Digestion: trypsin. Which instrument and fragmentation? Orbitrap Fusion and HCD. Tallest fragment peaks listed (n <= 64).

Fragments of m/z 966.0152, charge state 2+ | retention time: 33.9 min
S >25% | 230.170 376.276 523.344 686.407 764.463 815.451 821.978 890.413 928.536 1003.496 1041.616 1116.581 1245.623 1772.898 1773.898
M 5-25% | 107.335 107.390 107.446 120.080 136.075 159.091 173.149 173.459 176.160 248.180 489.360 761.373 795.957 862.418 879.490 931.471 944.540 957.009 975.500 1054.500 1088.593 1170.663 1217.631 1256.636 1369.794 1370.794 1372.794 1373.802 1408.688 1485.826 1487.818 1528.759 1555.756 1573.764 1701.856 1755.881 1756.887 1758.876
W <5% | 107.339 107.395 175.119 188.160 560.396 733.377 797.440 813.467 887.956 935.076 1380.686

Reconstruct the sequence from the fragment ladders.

Precursor (2+) at m/z 966.0152: neutral mass 1930.016 Da.

y ladder, starting at 19.018 for water plus a proton, read from the C-terminus:
y1 376.276: +357.258 = K(+229.16)
y2 523.344: +147.068 = F
y3 686.407: +163.063 = Y
y4 815.451: +129.044 = E
y5 928.536: +113.085 = L/I
y6 1041.616: +113.080 = L/I
y7 1170.663: +129.047 = E
Gap from the last y ion to MH+: 760.36 = a gap that this step does not resolve

Stepping through the b ions from the N-terminus, beginning from a proton (1.007):
b 761.373: +760.366 = a gap that this step does not resolve
b 890.413: +129.040 = E
b 1003.496: +113.083 = L/I
b 1116.581: +113.085 = L/I
b 1245.623: +129.042 = E
b 1408.688: +163.065 = Y
b 1555.756: +147.068 = F
From the last b ion to the whole peptide (MH+ - H2O): 357.26 = K(+229.16)

Partial sequence: [gap 760.366]ELLEYFK(+229.16). L is written for L/I.

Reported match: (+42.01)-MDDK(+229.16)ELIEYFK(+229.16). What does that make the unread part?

760.366 Da is (+42.01)-MDDK(+229.16), whose residues add up to 760.363.
Total: 1930.016 Da calculated, 1930.016 Da from the precursor.

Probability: 99%
Fragment annotation: 764.463 = y8++, 230.170 = whole tag, 821.978 = y9++, 376.276 = y1, 1245.623 = b8, 815.451 = y4, 1003.496 = b6, 890.413 = b5, 686.407 = y3, 1116.581 = b7, 523.344 = y2, 928.536 = y5, 1041.616 = y6, 957.009 = precursor-H2O++, 1408.688 = b9, 1170.663 = y7, 761.373 = b4, 1555.756 = b10, 975.500 = a6, 862.418 = a5, 879.490 = y10++, 1088.593 = a7, 1217.631 = a8, 120.080 = imm F, 136.075 = imm Y, 813.467 = y9-NH3++, 733.377 = a4, 1380.686 = a9, 797.440 = y4-H2O